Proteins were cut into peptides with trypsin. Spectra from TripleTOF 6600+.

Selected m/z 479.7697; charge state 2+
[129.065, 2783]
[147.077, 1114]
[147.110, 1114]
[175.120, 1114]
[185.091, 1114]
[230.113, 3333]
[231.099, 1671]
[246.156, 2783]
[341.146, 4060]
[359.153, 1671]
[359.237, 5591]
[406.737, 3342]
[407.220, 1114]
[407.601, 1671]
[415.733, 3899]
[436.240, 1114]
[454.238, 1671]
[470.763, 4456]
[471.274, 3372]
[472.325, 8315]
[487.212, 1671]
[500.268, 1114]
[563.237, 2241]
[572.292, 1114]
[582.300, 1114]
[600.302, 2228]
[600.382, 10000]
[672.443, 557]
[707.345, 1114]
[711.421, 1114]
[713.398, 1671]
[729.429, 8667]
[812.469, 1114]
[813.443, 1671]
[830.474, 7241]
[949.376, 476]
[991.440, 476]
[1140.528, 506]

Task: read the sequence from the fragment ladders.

Precursor at m/z 479.7697 and 2+, hence neutral mass 957.525 Da.

The y series goes from the C-terminus, and its starting value is water plus a proton (19.018):
y1 175.120: +156.102 = R
y2 246.156: +71.036 = A
y3 359.237: +113.081 = L/I
y4 472.325: +113.088 = L/I
y5 600.382: +128.057 = Q
y6 729.429: +129.047 = E
y7 830.474: +101.045 = T
Mass difference, last y ion to MH+: 128.06 = possibly Q, or A + G (order not shown)

With a proton (1.007) as the starting point, the b ladder from the N-terminus reads:
b 129.065: +128.058 = possibly Q, or A + G (order not shown)
b 230.113: +101.048 = T
b 359.153: +129.040 = E
b 487.212: +128.059 = Q
b 600.302: +113.090 = L/I
(MH+ - H2O) less the final b ion: 340.22 = a gap, left open

The steps fix <128.058>TEQLLAR, where a mass stands for residues that they leave open. I and L are not distinguished.

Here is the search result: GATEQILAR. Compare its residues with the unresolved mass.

128.058 = GA (calculated 128.059)
Calculated mass 957.524 Da; observed 957.525 Da.

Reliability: 0.99
Labelled peaks:
  129.065 b2
  175.120 y1
  230.113 b3
  231.099 TE internal
  246.156 y2
  341.146 b4-18
  359.153 b4
  359.237 y3
  406.737 y7-18^2+
  407.220 y7-17^2+
  415.733 y7^2+
  470.763 parent-18^2+
  472.325 y4
  487.212 b5
  582.300 b6-18
  600.302 b6
  600.382 y5
  711.421 y6-18
  729.429 y6
  812.469 y7-18
  813.443 y7-17
  830.474 y7